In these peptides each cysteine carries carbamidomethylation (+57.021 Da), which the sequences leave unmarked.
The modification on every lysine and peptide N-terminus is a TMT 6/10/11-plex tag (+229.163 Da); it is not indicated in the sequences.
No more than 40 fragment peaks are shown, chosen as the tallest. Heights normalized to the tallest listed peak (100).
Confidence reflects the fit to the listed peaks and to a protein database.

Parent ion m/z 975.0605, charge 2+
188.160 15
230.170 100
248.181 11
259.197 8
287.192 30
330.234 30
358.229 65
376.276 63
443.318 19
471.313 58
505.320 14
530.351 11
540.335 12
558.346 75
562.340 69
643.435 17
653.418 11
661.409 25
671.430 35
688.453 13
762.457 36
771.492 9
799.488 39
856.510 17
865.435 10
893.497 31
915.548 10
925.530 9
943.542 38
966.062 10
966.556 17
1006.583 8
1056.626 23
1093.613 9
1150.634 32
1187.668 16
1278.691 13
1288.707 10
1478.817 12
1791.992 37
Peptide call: GALSLQGSIMTVGEK
Posterior probability: 99%
Chemical formula: C79[13C]8H151N19[15N]2O26S
Calculated mass: 1948.1069 Da
Matched intensity: 92%
Measured neutral mass: 1948.106 Da
Explained peaks: 230.170 (whole tag) | 558.346 (b4) | 562.340 (y3) | 358.229 (b2) | 376.276 (y1) | 471.313 (b3) | 799.488 (b6) | 943.542 (b8) | 762.457 (y5) | 671.430 (b5) | 1150.634 (y9) | 893.497 (y6) | 287.192 (b1) | 330.234 (a2) | 661.409 (y4) | 1056.626 (b9) | 443.318 (a3) | 966.556 (p-NH3++) | 643.435 (a5) | 856.510 (b7) | 1187.668 (b10) | 505.320 (y2) | 1278.691 (y10) | 540.335 (b4-H2O) | 1478.817 (y12) | 653.418 (b5-H2O) | 530.351 (a4) | 915.548 (a8) | 1288.707 (b11) | 966.062 (p-H2O++) | 925.530 (b8-H2O) | 771.492 (a6) | 1093.613 (y8) | 259.197 (a1) | 1006.583 (y7)

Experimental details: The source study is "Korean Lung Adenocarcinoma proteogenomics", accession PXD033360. organism=Homo sapiens. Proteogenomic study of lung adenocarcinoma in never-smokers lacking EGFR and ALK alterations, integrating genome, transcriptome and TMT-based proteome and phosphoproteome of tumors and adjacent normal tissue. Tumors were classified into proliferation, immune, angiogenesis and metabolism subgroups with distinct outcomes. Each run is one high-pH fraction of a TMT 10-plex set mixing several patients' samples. Experimental condition: material: lung tissue; clinical group: never-smoker lung adenocarcinoma without EGFR or ALK alteration; extract: tryptic peptides, high-pH reversed-phase fraction, global proteome; fraction: 17. Digest: trypsin. Instrument: Q Exactive, HCD.